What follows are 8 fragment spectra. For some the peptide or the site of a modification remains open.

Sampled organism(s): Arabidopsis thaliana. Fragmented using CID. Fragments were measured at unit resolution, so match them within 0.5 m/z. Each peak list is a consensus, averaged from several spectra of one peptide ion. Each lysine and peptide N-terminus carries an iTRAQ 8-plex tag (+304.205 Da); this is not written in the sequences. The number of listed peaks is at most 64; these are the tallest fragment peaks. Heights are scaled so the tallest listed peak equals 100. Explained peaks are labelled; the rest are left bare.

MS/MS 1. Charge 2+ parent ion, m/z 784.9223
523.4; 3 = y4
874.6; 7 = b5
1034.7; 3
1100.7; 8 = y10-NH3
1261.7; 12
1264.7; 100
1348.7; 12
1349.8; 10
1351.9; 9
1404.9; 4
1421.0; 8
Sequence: FEPPVTAQYGR (toss-up)

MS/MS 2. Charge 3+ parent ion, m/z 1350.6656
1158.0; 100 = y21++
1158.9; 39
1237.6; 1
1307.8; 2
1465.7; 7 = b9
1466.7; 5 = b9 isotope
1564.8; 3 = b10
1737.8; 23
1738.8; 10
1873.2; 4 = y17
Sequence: IYDYDVYNDVGDPDNDPELARPVIGGLTHPYPR (toss-up)

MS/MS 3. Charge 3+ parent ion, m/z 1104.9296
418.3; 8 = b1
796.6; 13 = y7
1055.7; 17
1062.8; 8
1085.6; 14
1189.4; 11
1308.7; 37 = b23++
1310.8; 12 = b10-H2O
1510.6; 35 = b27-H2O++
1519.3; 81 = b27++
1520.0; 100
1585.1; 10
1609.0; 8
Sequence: LNPLVSSLSLYDIAN[+0.9840]TPGVAADVGHINTR (long shot); or LNPLVSSLSLYDIANTPGVAADVGHIN[+0.9840]TR (long shot); or LN[+0.9840]PLVSSLSLYDIANTPGVAADVGHINTR (long shot)
Localization is not certain.

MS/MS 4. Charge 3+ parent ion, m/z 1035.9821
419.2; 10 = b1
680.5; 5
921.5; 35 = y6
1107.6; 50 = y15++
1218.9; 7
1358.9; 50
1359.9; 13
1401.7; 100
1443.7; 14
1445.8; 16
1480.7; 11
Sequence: NFLTLPNIKVPLILGIWGGK (toss-up)

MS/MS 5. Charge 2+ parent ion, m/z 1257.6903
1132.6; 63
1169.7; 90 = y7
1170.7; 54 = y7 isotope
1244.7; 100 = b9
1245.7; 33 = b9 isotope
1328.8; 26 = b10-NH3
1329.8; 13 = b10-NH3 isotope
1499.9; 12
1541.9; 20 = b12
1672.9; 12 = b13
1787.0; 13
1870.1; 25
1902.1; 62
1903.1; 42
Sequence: DLIGNAQDITPVMLDYK (very likely)
Explained intensity: 62%
Organism: Arabidopsis thaliana

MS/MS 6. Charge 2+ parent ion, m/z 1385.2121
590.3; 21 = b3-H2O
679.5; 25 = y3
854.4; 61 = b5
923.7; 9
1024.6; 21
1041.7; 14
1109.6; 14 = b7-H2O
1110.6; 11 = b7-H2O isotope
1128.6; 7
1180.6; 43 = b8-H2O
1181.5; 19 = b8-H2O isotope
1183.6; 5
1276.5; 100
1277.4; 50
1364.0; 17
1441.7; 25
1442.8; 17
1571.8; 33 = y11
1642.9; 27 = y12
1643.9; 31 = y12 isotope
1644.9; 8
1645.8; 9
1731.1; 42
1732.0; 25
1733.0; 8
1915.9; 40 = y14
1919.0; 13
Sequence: AMTVFWSAMAQSMTSRPMK (toss-up)

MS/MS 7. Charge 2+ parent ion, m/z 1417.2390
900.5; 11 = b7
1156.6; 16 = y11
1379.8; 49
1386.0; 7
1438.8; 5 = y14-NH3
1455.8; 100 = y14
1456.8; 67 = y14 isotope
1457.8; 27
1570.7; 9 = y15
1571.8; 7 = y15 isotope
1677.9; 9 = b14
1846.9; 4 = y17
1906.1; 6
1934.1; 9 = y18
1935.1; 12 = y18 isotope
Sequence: VTAPGGISFEDGIENIDIGGPAMIR (toss-up)

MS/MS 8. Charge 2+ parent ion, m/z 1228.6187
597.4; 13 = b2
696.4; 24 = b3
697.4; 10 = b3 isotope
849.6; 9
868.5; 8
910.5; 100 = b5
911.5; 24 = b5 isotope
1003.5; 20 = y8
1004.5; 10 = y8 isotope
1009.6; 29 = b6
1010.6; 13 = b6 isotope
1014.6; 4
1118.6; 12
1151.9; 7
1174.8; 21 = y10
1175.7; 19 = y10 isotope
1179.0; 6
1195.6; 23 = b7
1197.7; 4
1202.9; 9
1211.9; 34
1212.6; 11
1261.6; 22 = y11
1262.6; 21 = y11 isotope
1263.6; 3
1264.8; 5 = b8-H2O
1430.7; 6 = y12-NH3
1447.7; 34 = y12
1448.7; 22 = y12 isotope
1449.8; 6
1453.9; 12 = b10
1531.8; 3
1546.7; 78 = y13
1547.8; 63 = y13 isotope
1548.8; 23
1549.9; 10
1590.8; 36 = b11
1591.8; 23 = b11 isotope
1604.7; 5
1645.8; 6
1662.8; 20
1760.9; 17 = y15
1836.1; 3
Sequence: EYVVDVWSGNHPFYLGNR (very likely)
Explained intensity: 78%
Organism: Arabidopsis thaliana